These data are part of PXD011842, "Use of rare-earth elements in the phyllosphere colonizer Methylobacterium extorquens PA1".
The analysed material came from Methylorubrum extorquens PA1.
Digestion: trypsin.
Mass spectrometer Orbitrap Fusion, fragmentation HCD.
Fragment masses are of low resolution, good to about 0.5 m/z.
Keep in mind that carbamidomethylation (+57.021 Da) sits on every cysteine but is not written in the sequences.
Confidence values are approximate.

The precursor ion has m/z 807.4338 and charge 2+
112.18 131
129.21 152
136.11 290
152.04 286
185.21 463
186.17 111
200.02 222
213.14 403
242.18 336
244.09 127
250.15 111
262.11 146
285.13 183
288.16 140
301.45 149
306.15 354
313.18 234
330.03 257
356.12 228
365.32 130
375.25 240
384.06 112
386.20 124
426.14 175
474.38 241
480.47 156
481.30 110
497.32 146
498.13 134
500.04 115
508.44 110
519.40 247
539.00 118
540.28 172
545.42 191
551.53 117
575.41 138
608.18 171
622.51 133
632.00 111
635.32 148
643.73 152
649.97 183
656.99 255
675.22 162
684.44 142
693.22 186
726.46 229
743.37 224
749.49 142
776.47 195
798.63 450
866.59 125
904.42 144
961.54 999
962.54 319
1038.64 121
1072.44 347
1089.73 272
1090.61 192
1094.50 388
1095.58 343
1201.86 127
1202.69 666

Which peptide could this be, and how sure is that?
  VLAQLQGQQEGSLSR - 0.99

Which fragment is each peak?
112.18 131 ?
129.21 152 ?
136.11 290 ?
152.04 286 ?
185.21 463 a(2)
186.17 111 ?
200.02 222 ?
213.14 403 b(2)
242.18 336 ?
244.09 127 ?
250.15 111 ?
262.11 146 y(2)
285.13 183 ?
288.16 140 ?
301.45 149 ?
306.15 354 ?
313.18 234 ?
330.03 257 ?
356.12 228 ?
365.32 130 ?
375.25 240 y(3)
384.06 112 ?
386.20 124 ?
426.14 175 ?
474.38 241 ?
480.47 156 ?
481.30 110 ?
497.32 146 a(5)
498.13 134 ?
500.04 115 ?
508.44 110 b(5)-NH3
519.40 247 y(5)
539.00 118 ?
540.28 172 ?
545.42 191 y(10) 2+
551.53 117 ?
575.41 138 ?
608.18 171 ?
622.51 133 ?
632.00 111 ?
635.32 148 ?
643.73 152 ?
649.97 183 ?
656.99 255 ?
675.22 162 ?
684.44 142 ?
693.22 186 ?
726.46 229 ?
743.37 224 ?
749.49 142 ?
776.47 195 y(7)
798.63 450 parent-H2O 2+
866.59 125 ?
904.42 144 y(8)
961.54 999 y(9)
962.54 319 y(9) 13C
1038.64 121 ?
1072.44 347 ?
1089.73 272 y(10)
1090.61 192 y(10) 13C
1094.50 388 ?
1095.58 343 ?
1201.86 127 ?
1202.69 666 y(11)

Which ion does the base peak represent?
The peak at m/z 961.54 is the ion y(9), which here means the last 9 residues (GQQEGSLSR), charge 1+.

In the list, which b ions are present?
b2.